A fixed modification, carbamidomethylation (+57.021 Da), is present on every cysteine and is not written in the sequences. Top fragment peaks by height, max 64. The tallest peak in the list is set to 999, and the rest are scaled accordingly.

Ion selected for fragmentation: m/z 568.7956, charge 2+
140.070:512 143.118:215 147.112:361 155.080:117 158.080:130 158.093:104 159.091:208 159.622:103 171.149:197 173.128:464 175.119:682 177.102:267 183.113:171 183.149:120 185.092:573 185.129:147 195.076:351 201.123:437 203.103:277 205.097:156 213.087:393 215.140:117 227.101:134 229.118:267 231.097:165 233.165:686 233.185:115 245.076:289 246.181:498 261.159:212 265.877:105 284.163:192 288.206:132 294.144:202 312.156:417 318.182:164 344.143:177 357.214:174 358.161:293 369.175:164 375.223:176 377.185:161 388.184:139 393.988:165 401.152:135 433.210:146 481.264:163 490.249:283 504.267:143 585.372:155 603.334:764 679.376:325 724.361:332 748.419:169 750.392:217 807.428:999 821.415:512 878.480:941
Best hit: ETVGFLDEVK, 99%
Formula: C51H81N11O18; Precursor mass error: +0.5 ppm; Explained intensity: 35%; Bonds covered: 9 of 9; Source protein: Cohesin subunit psc3 (MMYC01_206884, A0A175VZA9); Protein positions: 1093-1102; Observed mass: 1135.577 Da; Order not shown by the fragments: none
Identified fragments: 147.11 y1+, 203.10 a2+, 213.09 b2-H2O+, 231.10 b2+, 246.18 y2+, 312.16 b3-H2O+, 318.18 internal-GFL, 344.14 internal-DEV, 357.21 y3-H2O+, 358.16 internal-LDE, 369.18 b4-H2O+, 375.22 y3+, 433.21 internal-GFLD, 490.25 y4+, 504.27 y9++, 603.33 y5+, 750.39 y6+, 807.43 y7+

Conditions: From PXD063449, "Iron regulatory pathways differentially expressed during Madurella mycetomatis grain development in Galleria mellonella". The sample comes from Madurella mycetomatis. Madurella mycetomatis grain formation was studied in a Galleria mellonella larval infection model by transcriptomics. Sample conditions: strain: MM55; material: mycelia; treatment: iron limitation; time: 7 days; medium: iron-deplete yeast nitrogen base with glucose and glutamine, pH 6.5; extract: SDS lysate, FASP tryptic digest. The peptides come from proteins digested with trypsin. Precursors were fragmented using HCD; instrument: Q Exactive.